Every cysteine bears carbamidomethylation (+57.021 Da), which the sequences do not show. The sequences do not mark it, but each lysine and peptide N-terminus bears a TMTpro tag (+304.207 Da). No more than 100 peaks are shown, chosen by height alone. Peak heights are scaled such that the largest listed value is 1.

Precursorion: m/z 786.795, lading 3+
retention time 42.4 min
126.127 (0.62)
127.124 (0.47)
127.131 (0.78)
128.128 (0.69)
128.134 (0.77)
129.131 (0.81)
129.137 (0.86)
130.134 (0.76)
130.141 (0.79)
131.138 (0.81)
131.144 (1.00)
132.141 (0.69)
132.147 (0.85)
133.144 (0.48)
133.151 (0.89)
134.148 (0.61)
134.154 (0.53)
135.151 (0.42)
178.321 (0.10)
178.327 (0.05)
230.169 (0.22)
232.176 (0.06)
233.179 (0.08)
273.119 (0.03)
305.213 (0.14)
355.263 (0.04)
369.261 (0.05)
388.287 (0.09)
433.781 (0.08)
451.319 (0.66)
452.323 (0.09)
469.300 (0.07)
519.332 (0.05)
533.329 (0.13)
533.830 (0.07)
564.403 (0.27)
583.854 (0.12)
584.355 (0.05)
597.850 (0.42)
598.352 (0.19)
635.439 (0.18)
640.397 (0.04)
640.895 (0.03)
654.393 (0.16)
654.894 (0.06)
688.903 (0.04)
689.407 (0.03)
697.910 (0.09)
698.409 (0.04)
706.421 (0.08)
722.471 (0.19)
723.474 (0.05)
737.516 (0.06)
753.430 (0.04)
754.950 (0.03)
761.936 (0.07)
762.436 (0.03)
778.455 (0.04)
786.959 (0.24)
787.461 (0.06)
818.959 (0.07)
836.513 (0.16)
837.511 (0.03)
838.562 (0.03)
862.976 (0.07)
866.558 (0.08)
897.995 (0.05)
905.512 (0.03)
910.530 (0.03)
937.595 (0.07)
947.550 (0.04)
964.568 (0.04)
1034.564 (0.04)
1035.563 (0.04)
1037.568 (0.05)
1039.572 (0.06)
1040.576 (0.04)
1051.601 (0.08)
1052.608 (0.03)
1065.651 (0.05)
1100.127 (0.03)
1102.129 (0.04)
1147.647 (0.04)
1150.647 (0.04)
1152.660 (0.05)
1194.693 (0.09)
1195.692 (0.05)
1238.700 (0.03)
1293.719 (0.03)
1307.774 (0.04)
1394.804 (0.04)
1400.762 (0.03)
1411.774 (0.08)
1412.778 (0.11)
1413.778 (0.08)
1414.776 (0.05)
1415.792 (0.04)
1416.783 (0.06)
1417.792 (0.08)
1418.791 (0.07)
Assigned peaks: y1 = 451.319; y2 = 564.403; y3 = 635.439; y4 = 722.471; y5 = 836.513; y6 = 964.568; y7 = 1051.601; y9 = 1293.719; b1 = 737.516; b1²⁺ = 369.261; b2 = 866.558; b2²⁺ = 433.781; b3 = 937.595; b3²⁺ = 469.300; b4 = 1065.651; b4²⁺ = 533.329; b5 = 1194.693; b5²⁺ = 597.850; b6 = 1307.774; b6²⁺ = 654.393; b7 = 1394.804; b7²⁺ = 697.910; b8²⁺ = 761.936; b9²⁺ = 818.959; b11²⁺ = 897.995; y6-NH3 = 947.550; b7-H2O²⁺ = 688.903; b8-NH3²⁺ = 753.430; a2 = 838.562; internal-NSA = 273.119; intact tag = 305.213; reporter ion = 126.127; reporter ion = 127.124; reporter ion = 127.131; reporter ion = 128.128; reporter ion = 128.134; reporter ion = 129.131; reporter ion = 129.137; reporter ion = 130.134; reporter ion = 130.141; reporter ion = 131.138; reporter ion = 131.144; reporter ion = 132.141; reporter ion = 132.147; reporter ion = 133.144; reporter ion = 133.151; reporter ion = 134.148; reporter ion = 134.154; reporter ion = 135.151; y1 13C = 452.323; b4²⁺ 13C = 533.830; b5²⁺ 13C = 598.352; b6²⁺ 13C = 654.894; b7-H2O²⁺ 13C = 689.407; b7²⁺ 13C = 698.409; y4 13C = 723.474; b8²⁺ 13C = 762.436; y5 13C = 837.511; y7 13C = 1052.608; b5 13C = 1195.692
Peptide: KEAQELSQNSAIK
Confidence in the match: confident
PTMs: only the fixed ones
Formula: C84[13C]21H179N21[15N]6O32
Monoisotopic mass: 2357.3736 Da
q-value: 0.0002
Protein's organism: Homo sapiens
Precursor neutral mass: 2357.363 Da

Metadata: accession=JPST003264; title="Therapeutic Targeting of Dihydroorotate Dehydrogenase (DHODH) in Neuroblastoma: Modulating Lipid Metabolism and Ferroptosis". In terms of species, the sample is from Homo sapiens. Sample details: strain: SK-N-BE(2)C; material: cells; medium: DMEM with 10% fetal bovine serum; mixed conditions: Regorafenib vs DMSO vehicle, DHODH shRNA knockdown vs LacZ control; fraction: fraction 7. The digest was prepared with trypsin. Note that the data were acquired on Orbitrap Fusion Lumos with HCD fragmentation.